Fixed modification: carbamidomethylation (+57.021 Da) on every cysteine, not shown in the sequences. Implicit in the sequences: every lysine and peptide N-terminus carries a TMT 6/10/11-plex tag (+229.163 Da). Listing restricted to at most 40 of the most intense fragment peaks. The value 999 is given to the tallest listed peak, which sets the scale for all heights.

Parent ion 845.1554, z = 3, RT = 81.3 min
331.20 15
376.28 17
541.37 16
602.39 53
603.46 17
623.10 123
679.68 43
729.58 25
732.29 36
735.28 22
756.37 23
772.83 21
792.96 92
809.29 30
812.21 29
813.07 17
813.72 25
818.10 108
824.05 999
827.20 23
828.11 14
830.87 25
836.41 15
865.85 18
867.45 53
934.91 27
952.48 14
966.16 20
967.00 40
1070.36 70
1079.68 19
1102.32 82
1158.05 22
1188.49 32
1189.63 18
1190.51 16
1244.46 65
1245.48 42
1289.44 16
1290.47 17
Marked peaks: {"602.39": "y3", "623.10": "y7 2+", "679.68": "y8 2+", "1102.32": "y16 2+", "331.20": "b1", "756.37": "b5", "603.46": "y3 isotope"}
Likeliest peptide: TPLSQSM(+15.99)SVLPTSKPEK
ID confidence: almost certain
Competing matches: n/a
Mods: oxidation on M7; Theoretical neutral mass: 2532.4442 Da; Explained intensity: 15%; Bonds covered: 5 of 16; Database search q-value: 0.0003; From protein: Rab11 family-interacting protein 1 (RAB11FIP1, Q6WKZ4); Residues: 229-245; Species: Homo sapiens; Stretches of unproven order: P2-Q5, S6-V9, P11-K14, P15-K17

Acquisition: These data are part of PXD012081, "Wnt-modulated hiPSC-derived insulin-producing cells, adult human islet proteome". Species of origin: Homo sapiens. Sample conditions: run type: fraction series; material: hiPSC-derived pancreatic endocrine cells and adult pancreatic islets (mixed in TMT pool); extract: basic pH reversed-phase peptide fraction. Cleaved with trypsin. Fragmentation was carried out by CID, with Orbitrap Fusion as the instrument. The fragment scans are low resolution (about ±0.5 m/z).